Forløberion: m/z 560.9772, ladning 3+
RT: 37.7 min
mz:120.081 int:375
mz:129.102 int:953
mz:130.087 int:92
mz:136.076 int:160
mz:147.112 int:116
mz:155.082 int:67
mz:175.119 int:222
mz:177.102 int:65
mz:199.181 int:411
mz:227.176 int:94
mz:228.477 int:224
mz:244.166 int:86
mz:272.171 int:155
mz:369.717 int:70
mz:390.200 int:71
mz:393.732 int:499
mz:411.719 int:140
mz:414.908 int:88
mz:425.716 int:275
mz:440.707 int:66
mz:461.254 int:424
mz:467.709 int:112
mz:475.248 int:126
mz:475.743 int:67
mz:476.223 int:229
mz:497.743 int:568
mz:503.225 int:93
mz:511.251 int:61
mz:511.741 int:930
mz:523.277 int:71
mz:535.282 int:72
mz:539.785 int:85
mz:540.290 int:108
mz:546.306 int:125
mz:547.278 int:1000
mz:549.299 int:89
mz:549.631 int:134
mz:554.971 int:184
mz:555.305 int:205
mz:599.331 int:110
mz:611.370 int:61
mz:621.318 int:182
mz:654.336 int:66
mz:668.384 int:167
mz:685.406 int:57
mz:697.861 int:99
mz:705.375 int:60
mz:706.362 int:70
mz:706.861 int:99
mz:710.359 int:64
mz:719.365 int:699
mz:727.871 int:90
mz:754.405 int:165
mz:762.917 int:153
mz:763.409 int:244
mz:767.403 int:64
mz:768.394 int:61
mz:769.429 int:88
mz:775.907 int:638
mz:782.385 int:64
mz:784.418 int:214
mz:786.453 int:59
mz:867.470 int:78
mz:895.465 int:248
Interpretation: ILGRYYETGSIRPR (confidence 0.99)
Mods: none
Calculated monoisotopic mass: 1679.9107 Da
Share of listed intensity explained: 37%
Bond coverage: 8 of 13
Organism: Homo sapiens
Order taken from the database: G3-R4, Y6-E7, G9-R12
Annotation: immonium Y at 136.076 | y1 at 175.119 | a2 at 199.181 | b2 at 227.176 | y2 at 272.171 | y7^2 at 393.732 | y9^2 at 539.785 | y9^2 13C at 540.290 | parent-H2O^3 at 554.971 | parent-NH3^3 at 555.305 | y5-NH3 at 611.370 | y10^2 at 621.318 | y6-NH3 at 668.384 | y6 at 685.406 | b12^2 at 705.375 | y12-NH3^2 at 719.365 | y12^2 at 727.871 | y7-NH3 at 769.429 | y13-NH3^2 at 775.907 | y13^2 at 784.418 | y7 at 786.453 | a7 at 867.470 | b7 at 895.465

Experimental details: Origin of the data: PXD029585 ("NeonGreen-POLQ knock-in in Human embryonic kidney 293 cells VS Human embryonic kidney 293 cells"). The sample comes from Homo sapiens. Sample details: strain: HEK-293T; material: nuclear extract; extract: mNeonGreen-Trap immunoprecipitation. Proteins were proteolysed with trypsin. MS2 spectra: HCD, acquired on Orbitrap Exploris 480.